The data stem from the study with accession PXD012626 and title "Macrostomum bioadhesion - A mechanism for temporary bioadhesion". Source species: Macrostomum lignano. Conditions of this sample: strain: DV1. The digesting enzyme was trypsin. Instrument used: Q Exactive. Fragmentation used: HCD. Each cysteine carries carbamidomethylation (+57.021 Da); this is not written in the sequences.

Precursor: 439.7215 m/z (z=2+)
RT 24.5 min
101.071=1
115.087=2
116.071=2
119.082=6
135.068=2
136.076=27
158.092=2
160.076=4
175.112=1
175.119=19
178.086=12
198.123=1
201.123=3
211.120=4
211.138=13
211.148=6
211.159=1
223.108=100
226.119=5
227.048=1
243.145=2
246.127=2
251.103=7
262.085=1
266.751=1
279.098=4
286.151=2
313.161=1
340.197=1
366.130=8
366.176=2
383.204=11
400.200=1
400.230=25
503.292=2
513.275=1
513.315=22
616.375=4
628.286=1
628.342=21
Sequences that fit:
* SYDLPQR, high, 98%
Modified residues: none
Chemical formula: C38H59N11O13
Calculated mass: 877.4294 Da
Error: -1.1 ppm
Explained intensity: 77%
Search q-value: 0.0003
Stretches of unproven order: S1-Y2, P5-Q6
Annotation:
* 101.07 = imm. Q
* 136.08 = imm. Y
* 158.09 = y1-NH3
* 175.12 = y1
* 198.12 = int. PQ-CO
* 223.11 = a2
* 226.12 = int. PQ
* 251.10 = b2
* 279.10 = int. YD
* 286.15 = y2-NH3
* 366.13 = b3
* 383.20 = y3-NH3
* 400.23 = y3
* 513.32 = y4
* 628.34 = y5